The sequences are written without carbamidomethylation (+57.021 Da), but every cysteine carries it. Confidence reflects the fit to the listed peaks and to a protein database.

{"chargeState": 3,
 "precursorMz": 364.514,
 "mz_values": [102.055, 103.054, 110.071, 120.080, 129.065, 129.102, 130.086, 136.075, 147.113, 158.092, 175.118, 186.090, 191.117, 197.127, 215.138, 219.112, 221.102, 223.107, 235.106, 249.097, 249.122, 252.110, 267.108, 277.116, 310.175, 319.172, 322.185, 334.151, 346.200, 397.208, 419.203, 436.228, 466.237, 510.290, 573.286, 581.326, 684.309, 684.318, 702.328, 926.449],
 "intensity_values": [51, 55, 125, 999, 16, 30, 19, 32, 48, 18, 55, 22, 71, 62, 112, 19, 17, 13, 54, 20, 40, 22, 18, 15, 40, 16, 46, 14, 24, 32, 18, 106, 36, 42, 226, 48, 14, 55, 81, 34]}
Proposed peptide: FEIEHNFR [99%]
Elemental formula: C50H70N14O14; Cleavages seen: 6 of 7; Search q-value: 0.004; Measured neutral mass: 1090.520 Da; Residues the ladder does not order: F1-E2
Assigned peaks: {"175.118": "y1", "322.185": "y2", "436.228": "y3", "573.286": "y4", "702.328": "y5", "277.116": "b2", "158.092": "y1-NH3", "419.203": "y3-NH3", "684.318": "y5-H2O", "926.449": "y7-H2O", "249.122": "a2", "249.097": "int. EH-H2O", "252.110": "int. HN", "267.108": "int. EH", "102.055": "immonium E", "110.071": "immonium H", "120.080": "immonium F"}

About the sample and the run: Protein cleavage by trypsin. What were the spectra measured on? Q Exactive. These are deconvoluted peaks, so an ion of higher charge, the precursor included, can appear at its 1+ m/z.